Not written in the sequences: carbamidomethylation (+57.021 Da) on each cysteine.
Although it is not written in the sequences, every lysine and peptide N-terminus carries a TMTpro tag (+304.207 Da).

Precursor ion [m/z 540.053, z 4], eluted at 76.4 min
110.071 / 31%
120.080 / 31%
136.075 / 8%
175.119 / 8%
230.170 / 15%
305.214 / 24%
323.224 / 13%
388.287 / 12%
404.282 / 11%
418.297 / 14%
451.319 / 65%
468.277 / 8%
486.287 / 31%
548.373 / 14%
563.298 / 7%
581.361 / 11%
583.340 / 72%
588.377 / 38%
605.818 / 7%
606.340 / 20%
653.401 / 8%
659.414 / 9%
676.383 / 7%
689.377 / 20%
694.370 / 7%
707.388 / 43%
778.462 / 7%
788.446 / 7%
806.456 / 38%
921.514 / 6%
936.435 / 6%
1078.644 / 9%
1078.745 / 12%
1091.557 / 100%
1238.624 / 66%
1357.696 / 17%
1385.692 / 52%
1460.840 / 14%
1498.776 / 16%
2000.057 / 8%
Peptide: RQQMQDFFLAHK [99%]
Calculated mass: 2156.1810 Da; Bonds covered: 6 of 11; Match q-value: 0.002; Species: Mus musculus; Observed mass: 2156.183 Da; Residues the ladder does not order: R1-D6
Annotated peaks: 451.319 (y_1), 588.377 (y_2), 659.414 (y_3), 1091.557 (b_6), 1238.624 (b_7), 1385.692 (b_8), 1498.776 (b_9), 1357.696 (a_8), 110.071 (imm(H)), 120.080 (imm(F)), 305.214 (whole tag)

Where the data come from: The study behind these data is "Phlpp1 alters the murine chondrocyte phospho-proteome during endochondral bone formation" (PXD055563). The origin of the sample is Mus musculus. The sample: material: chondrocytes; extract: total protein (unenriched); fraction: 03. Proteins were subjected to digestion with trypsin. Acquired on Orbitrap Fusion Lumos.